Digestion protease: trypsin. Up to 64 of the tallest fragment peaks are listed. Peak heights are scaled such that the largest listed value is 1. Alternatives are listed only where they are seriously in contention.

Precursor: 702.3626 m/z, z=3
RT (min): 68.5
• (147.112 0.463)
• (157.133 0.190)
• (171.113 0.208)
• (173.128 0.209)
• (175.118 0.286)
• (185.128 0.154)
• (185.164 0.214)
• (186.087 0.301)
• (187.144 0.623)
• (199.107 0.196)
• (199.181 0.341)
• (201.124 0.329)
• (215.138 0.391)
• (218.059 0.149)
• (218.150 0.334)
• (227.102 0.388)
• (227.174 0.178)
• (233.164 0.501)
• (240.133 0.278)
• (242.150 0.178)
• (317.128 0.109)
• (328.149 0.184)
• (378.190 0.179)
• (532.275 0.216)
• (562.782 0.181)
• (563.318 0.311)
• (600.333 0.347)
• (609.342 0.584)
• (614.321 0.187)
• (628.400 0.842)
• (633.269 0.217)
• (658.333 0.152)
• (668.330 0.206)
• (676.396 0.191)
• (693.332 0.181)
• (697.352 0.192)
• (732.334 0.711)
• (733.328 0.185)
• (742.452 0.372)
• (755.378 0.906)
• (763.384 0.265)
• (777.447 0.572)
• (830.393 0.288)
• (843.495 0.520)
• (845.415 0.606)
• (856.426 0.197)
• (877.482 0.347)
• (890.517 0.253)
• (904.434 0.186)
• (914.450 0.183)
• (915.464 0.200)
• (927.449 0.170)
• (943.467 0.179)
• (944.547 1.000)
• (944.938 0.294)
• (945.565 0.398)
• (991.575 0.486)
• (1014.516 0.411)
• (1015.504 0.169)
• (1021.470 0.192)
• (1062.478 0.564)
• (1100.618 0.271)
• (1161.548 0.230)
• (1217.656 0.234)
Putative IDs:
* KANDM[Oxidation]GVIC[Carbamidomethyl]GVTTNPSLIAK - very high, 99%
PTMs: oxidation on M5 and carbamidomethylation on C9
Chemical formula: C88H153N25O30S2
Calculated monoisotopic mass: 2104.0657 Da
Intensity explained: 32%
Bonds covered: 11 of 19
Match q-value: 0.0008
Precursor neutral mass: 2104.066 Da
Peak annotations:
mz,ion
147.112,y1
218.150,y2
628.400,y6
742.452,y7
843.495,y8
944.547,y9
1100.618,y11
633.269,b6
732.334,b7
845.415,b8
1062.478,b10
1161.548,b11
201.124,y2-NH3
317.128,int(C[Carbamidomethyl]GV)